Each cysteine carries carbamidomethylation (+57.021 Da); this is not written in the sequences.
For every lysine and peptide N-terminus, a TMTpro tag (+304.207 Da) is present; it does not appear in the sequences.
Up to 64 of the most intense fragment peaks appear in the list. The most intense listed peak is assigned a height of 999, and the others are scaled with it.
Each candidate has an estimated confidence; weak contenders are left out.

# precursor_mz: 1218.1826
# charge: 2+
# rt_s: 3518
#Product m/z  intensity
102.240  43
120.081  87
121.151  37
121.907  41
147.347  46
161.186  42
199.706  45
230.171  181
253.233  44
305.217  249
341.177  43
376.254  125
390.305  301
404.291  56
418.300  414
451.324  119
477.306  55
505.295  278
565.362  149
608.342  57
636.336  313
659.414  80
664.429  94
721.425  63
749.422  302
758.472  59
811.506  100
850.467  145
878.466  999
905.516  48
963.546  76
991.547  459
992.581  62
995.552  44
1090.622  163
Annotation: 451.324 = y1 | 565.362 = y2 | 664.429 = y3 | 811.506 = y4 | 418.300 = b1 | 659.414 = b4 | 758.472 = b5 | 992.581 = b7 | 390.305 = a1 | 120.081 = Imm-F | 305.217 = whole tag
Likeliest peptide: LPSGVFSLEFQDFVNK
Probability correct: 0.99
Molecular formula: C102[13C]14H177N21[15N]4O31; Theoretical neutral mass: 2434.3393 Da; Error: +4.6 ppm; Share of listed intensity explained: 32%; Bonds covered: 8 of 15; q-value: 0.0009; From protein: Dual specificity mitogen-activated protein kinase kinase 1 (Map2k1, P31938); Protein's organism: Mus musculus

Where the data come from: The sample was obtained from Mus musculus. Medial prefrontal cortex lysed in SDS buffer with protease inhibitors, reduced with DTT, alkylated with iodoacetamide, acetone precipitated, digested, TMT labelled; LC-MS/MS on Orbitrap Fusion Lumos. Sample conditions: material: medial prefrontal cortex. Proteins were digested with trypsin. The data come from Orbitrap Fusion Lumos.